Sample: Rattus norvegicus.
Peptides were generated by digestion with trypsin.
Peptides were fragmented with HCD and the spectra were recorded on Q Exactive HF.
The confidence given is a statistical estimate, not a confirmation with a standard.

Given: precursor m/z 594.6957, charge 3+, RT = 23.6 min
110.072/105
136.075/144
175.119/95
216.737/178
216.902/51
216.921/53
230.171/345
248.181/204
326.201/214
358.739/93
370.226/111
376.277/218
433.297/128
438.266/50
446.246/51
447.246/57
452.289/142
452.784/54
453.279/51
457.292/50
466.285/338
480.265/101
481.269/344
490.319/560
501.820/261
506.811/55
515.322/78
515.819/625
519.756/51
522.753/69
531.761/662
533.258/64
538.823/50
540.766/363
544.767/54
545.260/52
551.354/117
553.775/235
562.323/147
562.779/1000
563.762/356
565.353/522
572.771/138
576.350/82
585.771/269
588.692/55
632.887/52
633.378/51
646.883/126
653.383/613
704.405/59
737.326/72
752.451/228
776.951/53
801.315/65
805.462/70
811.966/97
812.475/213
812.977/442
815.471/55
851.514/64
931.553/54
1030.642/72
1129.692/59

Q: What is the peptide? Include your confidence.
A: {"[+229.1629]-K[+229.1629]EGGTVVYGGK[+229.1629]": 0.99}

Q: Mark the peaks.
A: 136.075 immonium Y | 230.171 whole tag | 358.739 b2 2+ | 376.277 y1 | 433.297 y2 | 466.285 b5 2+ | 490.319 y3 | 506.811 b6-H2O 2+ | 515.819 b6 2+ | 565.353 b7 2+ | 588.692 p-H2O 3+ | 646.883 b8 2+ | 653.383 y4 | 752.451 y5 | 851.514 y6 | 1129.692 b7

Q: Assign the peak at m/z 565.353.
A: Identity of m/z 565.353: b7 2+ - the first 7 residues (KEGGTVV), charge 2+.

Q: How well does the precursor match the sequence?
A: The m/z calculates to 594.6958, so the error is -0.2 ppm.